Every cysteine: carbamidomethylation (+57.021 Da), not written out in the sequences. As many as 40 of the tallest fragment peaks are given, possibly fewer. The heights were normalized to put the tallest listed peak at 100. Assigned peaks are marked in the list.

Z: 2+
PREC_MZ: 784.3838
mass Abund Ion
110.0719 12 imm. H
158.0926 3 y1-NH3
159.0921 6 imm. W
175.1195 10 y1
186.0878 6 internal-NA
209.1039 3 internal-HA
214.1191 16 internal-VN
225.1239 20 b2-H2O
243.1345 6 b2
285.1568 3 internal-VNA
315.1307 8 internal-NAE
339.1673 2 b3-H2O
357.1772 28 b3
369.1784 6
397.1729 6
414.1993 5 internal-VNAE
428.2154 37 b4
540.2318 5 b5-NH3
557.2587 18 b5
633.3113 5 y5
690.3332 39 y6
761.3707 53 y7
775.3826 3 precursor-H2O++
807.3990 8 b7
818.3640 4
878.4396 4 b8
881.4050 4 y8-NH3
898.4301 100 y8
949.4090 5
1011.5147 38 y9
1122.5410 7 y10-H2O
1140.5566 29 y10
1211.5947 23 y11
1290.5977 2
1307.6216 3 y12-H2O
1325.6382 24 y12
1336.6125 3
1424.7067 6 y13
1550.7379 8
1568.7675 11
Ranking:
- [+42.0106]-TVNAEIHAGGNTWR, 0.99
Modified residues: acetylation on the N-terminus
Formula: C67H102N22O22
Intensity explained: 92%
Bond coverage: 10 of 13
Protein: Phospho-2-dehydro-3-deoxyheptonate aldolase (aroH2, A0ABY3Z8L0)
Observed mass: 1566.753 Da
Order taken from the database: G10-W13

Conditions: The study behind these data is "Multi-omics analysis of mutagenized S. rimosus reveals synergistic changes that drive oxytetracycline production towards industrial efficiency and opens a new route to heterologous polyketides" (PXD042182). This sample is of Streptomyces rimosus subsp. rimosus origin. Cleavage enzyme: trypsin. Spectra from Q Exactive HF. Fragments with a clear isotope pattern were recalculated as singly charged ions.